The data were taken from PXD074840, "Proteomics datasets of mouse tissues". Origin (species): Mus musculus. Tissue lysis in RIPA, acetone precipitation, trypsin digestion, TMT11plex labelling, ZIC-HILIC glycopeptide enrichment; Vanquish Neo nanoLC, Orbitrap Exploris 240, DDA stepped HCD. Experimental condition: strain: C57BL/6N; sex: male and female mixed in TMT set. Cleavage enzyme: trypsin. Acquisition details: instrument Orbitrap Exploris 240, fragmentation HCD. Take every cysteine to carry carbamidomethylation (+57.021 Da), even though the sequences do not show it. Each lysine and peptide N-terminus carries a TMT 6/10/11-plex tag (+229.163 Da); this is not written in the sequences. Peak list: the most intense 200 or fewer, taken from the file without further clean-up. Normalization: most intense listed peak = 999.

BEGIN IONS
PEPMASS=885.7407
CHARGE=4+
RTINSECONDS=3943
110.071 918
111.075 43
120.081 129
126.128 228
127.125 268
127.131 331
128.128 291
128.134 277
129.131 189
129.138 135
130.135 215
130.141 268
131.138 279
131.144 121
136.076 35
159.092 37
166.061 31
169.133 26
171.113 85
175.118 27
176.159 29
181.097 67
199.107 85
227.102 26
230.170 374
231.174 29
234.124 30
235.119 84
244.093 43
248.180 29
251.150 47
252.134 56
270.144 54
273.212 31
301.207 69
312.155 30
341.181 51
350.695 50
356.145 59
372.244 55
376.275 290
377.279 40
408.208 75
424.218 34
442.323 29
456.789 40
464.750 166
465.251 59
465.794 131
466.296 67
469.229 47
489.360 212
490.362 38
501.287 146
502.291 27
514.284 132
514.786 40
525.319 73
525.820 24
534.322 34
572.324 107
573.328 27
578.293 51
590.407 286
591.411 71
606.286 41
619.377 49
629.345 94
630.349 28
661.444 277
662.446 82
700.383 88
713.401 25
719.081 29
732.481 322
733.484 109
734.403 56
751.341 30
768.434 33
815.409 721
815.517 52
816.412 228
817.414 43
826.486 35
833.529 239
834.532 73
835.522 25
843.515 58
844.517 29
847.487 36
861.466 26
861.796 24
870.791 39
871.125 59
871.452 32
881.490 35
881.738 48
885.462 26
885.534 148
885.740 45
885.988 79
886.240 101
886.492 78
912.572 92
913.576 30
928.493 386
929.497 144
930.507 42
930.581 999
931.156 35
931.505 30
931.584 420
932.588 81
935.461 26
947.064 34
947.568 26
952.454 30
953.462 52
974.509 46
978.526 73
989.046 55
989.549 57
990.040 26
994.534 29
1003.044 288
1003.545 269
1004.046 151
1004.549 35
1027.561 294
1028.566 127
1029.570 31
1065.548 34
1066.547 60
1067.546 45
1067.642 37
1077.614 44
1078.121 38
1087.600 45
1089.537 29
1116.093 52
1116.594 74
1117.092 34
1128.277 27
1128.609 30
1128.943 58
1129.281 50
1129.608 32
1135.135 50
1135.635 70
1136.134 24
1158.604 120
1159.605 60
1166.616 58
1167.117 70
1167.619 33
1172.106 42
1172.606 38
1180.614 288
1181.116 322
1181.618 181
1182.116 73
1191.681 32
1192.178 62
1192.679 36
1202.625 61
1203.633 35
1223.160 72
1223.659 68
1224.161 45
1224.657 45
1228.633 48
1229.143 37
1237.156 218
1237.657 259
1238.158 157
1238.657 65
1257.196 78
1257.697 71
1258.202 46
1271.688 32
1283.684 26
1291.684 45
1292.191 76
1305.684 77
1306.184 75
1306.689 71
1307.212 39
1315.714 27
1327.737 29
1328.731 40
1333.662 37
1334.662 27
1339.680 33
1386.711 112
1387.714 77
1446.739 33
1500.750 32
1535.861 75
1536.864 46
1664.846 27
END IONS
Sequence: AAEAGADLVMLDNFKPEELHPTAATLK
How sure: firm, 99%
PTMs: only the fixed ones
Chemical formula: C150[13C]12H262N35[15N]3O47S
Error: +0.7 ppm
Matched intensity: 84%
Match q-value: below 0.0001
Source protein: Nicotinate-nucleotide pyrophosphorylase [carboxylating] (Qprt, Q91X91)
Taxon: Mus musculus
Precursor neutral mass: 3538.934 Da
Explained peaks: 376.275 [y1], 489.360 [y2], 590.407 [y3], 661.444 [y4], 732.481 [y5], 833.529 [y6], 930.581 [y7], 465.794 [y7(2+)], 1067.642 [y8], 534.322 [y8(2+)], 1535.861 [y12], 768.434 [y12(2+)], 947.064 [y13(2+)], 1077.614 [y15(2+)], 1135.135 [y16(2+)], 1191.681 [y17(2+)], 1257.196 [y18(2+)], 301.207 [b1], 372.244 [b2], 501.287 [b3], 572.324 [b4], 629.345 [b5], 700.383 [b6], 815.409 [b7], 928.493 [b8], 1027.561 [b9], 1158.604 [b10], 1271.688 [b11], 1386.711 [b12], 1500.750 [b13], 1003.044 [b15(2+)], 1116.093 [b17(2+)], 1180.614 [b18(2+)], 1237.156 [b19(2+)], 1305.684 [b20(2+)], 870.791 [b20(3+)], 815.517 [y6-H2O], 912.572 [y7-H2O], 456.789 [y7-H2O(2+)], 525.319 [y8-H2O(2+)], 994.534 [b15-NH3(2+)], 1172.106 [b18-NH3(2+)], 1228.633 [b19-NH3(2+)], 273.212 [a1], 881.490 [parent-NH3(4+)], 885.740 [parent(4+)], 171.113 [PT-CO internal], 181.097 [PT-H2O internal], 199.107 [PT internal], 227.102 [PE internal], 235.119 [HP internal], 244.093 [GAD internal], 251.150 [LH internal], 252.134 [PTA-H2O internal], 270.144 [PTA internal], 341.181 [PTAA internal], 356.145 [PEE internal], 469.229 [PEEL internal], 606.286 [PEELH internal], 619.377 [NFK internal], 713.401 [KPEE internal], 734.403 [DNFK internal], 110.071 [imm. H], 120.081 [imm. F], 230.170 [whole tag], 126.128 [reporter ion], 127.125 [reporter ion], 127.131 [reporter ion], 128.128 [reporter ion], 128.134 [reporter ion], 129.131 [reporter ion], 129.138 [reporter ion], 130.135 [reporter ion], 130.141 [reporter ion], 131.138 [reporter ion], 131.144 [reporter ion], 111.075 [imm. H M+1], 231.174 [whole tag M+1], 377.279 [y1 M+1], 466.296 [y7(2+) M+1], 490.362 [y2 M+1], 502.291 [b3 M+1], 525.820 [y8-H2O(2+) M+1], 573.328 [b4 M+1], 591.411 [y3 M+1], 630.349 [b5 M+1], 662.446 [y4 M+1], 733.484 [y5 M+1], 816.412 [b7 M+1], 817.414 [b7 M+2], 834.532 [y6 M+1], 871.125 [b20(3+) M+1], 871.452 [b20(3+) M+2], 881.738 [parent-NH3(4+) M+1], 885.988 [parent(4+) M+1], 886.240 [parent(4+) M+2], 886.492 [parent(4+) M+3], 913.576 [y7-H2O M+1], 929.497 [b8 M+1], 930.507 [b8 M+2], 931.505 [b8 M+3], 931.584 [y7 M+1], 932.588 [y7 M+2], 947.568 [y13(2+) M+1], 1003.545 [b15(2+) M+1], 1004.046 [b15(2+) M+2], 1004.549 [b15(2+) M+3], 1028.566 [b9 M+1], 1029.570 [b9 M+2], 1078.121 [y15(2+) M+1], 1116.594 [b17(2+) M+1], 1117.092 [b17(2+) M+2], 1135.635 [y16(2+) M+1], 1136.134 [y16(2+) M+2], 1159.605 [b10 M+1], 1172.606 [b18-NH3(2+) M+1], 1181.116 [b18(2+) M+1], 1181.618 [b18(2+) M+2], 1182.116 [b18(2+) M+3], 1192.178 [y17(2+) M+1], 1192.679 [y17(2+) M+2], 1229.143 [b19-NH3(2+) M+1], 1237.657 [b19(2+) M+1], 1238.158 [b19(2+) M+2], 1238.657 [b19(2+) M+3], 1257.697 [y18(2+) M+1], 1258.202 [y18(2+) M+2], 1306.184 [b20(2+) M+1], 1306.689 [b20(2+) M+2], 1387.714 [b12 M+1], 1536.864 [y12 M+1]